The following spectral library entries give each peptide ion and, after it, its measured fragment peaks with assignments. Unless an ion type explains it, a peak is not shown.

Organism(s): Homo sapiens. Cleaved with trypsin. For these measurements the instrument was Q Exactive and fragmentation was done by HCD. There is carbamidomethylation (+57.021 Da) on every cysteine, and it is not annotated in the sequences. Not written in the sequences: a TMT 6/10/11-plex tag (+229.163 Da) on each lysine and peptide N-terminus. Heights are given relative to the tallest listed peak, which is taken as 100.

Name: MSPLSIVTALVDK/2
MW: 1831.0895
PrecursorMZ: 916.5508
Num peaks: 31
183.15 5 int PL-CO
211.14 6 int PL
230.17 100 cleaved tag
333.21 17 a1
361.21 38 b1
376.28 89 y1
420.25 10 a2
448.24 43 b2
491.30 19 y2
590.37 16 y3
658.38 13 b4
703.46 19 y4
727.40 5 b5-H2O
745.41 31 b5
774.49 14 y5
830.50 5 a6
840.49 10 b6-H2O
858.50 22 b6
875.54 23 y6
907.54 6 prec-H2O++
908.05 11 prec-NH3++
957.56 16 b7
974.61 23 y7
1058.61 12 b8
1111.63 5 b9-H2O
1129.65 10 b9
1174.74 9 y9
1242.72 11 b10
1384.86 16 y11
1456.81 11 b12
1471.88 10 y12
Estimated confidence: secure, 99%